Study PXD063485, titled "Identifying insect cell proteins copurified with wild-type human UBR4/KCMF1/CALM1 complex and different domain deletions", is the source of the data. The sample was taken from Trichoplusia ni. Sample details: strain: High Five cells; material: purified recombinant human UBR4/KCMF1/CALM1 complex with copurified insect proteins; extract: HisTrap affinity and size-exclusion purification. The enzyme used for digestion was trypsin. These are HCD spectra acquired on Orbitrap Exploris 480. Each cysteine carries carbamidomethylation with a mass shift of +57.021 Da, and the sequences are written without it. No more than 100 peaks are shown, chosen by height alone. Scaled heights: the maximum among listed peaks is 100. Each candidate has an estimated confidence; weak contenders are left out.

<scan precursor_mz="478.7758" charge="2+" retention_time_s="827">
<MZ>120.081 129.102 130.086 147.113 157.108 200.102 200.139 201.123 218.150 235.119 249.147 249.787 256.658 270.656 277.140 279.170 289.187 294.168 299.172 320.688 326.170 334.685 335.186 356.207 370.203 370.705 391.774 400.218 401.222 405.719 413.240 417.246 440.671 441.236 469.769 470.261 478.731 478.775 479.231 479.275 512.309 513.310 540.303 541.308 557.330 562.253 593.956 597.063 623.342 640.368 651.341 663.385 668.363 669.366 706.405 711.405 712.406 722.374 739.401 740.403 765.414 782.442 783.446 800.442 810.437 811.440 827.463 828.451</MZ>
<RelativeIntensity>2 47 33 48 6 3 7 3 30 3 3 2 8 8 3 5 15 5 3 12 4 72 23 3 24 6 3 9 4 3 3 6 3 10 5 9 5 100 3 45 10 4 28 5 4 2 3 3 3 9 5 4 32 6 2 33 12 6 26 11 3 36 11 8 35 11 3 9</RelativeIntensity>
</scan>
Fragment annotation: {"120.081": "Imm-F", "129.102": "y1-H2O", "130.086": "y1-NH3", "147.113": "y1", "200.102": "internal QA", "200.139": "y2-H2O", "201.123": "y2-NH3", "218.150": "y2", "270.656": "b4^2", "277.140": "b2-NH3", "289.187": "y3", "294.168": "b2", "299.172": "internal VQA", "326.170": "b5-NH3^2", "334.685": "b5^2", "335.186": "b5^2 isotope", "370.203": "b6^2", "370.705": "b6^2 isotope", "400.218": "y4-NH3", "401.222": "y4-NH3 isotope", "405.719": "b7^2", "413.240": "a3", "417.246": "y4", "441.236": "b3", "469.769": "precursor-H2O^2", "470.261": "precursor-NH3^2", "478.775": "precursor^2", "479.275": "precursor^2 isotope", "512.309": "a4", "513.310": "a4 isotope", "540.303": "b4", "541.308": "b4 isotope", "640.368": "a5", "651.341": "b5-NH3", "663.385": "y6", "668.363": "b5", "669.366": "b5 isotope", "711.405": "a6", "712.406": "a6 isotope", "722.374": "b6-NH3", "739.401": "b6", "740.403": "b6 isotope", "782.442": "a7", "783.446": "a7 isotope", "800.442": "y7", "810.437": "b7", "811.440": "b7 isotope"}
Call: RHFVQAAK - 99%
Calculated monoisotopic mass: 955.5352 Da | Precursor error: +1.9 ppm | Bond coverage: 7 of 7 | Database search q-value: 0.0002 | Protein's organism: Trichoplusia ni | Measured neutral mass: 955.537 Da | Order taken from the database: none